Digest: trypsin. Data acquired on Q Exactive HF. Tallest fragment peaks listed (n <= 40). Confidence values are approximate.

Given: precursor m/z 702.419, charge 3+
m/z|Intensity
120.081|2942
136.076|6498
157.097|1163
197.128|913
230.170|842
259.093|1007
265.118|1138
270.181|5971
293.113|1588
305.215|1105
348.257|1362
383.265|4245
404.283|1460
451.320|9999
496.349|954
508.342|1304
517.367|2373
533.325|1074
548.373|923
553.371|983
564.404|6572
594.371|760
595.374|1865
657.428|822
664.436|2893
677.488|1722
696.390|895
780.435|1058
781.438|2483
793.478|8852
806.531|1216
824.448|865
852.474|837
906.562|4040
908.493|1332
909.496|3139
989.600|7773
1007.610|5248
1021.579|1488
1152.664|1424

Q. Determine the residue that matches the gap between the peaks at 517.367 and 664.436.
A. The two peaks differ by 147.069; this matches phenylalanine (F), residue mass 147.068.

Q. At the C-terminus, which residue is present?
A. K (lysine).

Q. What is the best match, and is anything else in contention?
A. [TMTpro]-VIFELTYEELLK[TMTpro]
Estimated confidence: 99%

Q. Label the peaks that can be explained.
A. 451.320: y1 | 793.478: b4 | 989.600: b6-H2O | 564.404: y2 | 136.076: imm Y | 1007.610: b6 | 906.562: b5 | 120.081: imm F | 664.436: b3 | 517.367: b2 | 677.488: y3 | 293.113: internal YE | 404.283: b1 | 1152.664: b7-H2O | 806.531: y4 | 265.118: internal TY | 305.215: intact tag | 259.093: internal EE

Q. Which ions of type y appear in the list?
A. y1, y2, y3 and y4.

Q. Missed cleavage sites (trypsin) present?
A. No missed sites.